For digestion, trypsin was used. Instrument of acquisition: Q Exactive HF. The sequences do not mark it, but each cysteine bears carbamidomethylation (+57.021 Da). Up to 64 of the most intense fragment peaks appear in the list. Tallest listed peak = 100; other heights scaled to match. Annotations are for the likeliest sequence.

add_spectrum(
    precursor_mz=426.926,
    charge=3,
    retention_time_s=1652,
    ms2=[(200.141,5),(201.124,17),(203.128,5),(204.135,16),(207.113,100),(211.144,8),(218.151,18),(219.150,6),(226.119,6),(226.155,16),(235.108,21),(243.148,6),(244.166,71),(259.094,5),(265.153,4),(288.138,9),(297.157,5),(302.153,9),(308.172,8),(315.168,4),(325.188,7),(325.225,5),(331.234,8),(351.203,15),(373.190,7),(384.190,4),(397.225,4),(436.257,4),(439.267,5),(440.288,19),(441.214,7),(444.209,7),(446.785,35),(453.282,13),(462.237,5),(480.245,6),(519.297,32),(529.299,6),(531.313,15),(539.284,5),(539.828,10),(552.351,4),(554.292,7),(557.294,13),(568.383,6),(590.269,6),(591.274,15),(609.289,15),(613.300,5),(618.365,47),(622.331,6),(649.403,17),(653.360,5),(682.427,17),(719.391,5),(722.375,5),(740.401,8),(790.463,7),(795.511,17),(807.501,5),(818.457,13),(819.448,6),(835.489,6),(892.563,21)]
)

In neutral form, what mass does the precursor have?
From (m/z − 1.00728) × 3 we get 1277.756 Da.

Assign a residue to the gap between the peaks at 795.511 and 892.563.
A residue mass of 97.053, that of proline (P), matches the observed gap of 97.052.

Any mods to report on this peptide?
No, none.

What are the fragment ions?
244.166 [y2 +PK]; 440.288 [y4 +PV]; 568.383 [y5 +K]; 682.427 [y6 +N]; 795.511 [y7 +L]; 892.563 [y8 +P]; 446.785 [y8^2]; 539.828 [y9^2 +W]; 201.124 [b2 +SI]; 226.155 [y2-H2O]; 325.225 [y3-H2O]; 531.313 [y9-NH3^2]; 325.188 [int PLN]; 397.225 [int IWP]; 439.267 [int NKPV]; 453.282 [int PLNK]; 649.403 [int PLNKPV]

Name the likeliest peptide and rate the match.
SIWPLNKPVPK - 99%

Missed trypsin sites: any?
None present.

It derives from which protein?
Uncharacterized protein LOC113513041 (LOC113513041, A0ABM3MBL0), residues 536 to 546 (other genes whose proteins hold it: 1).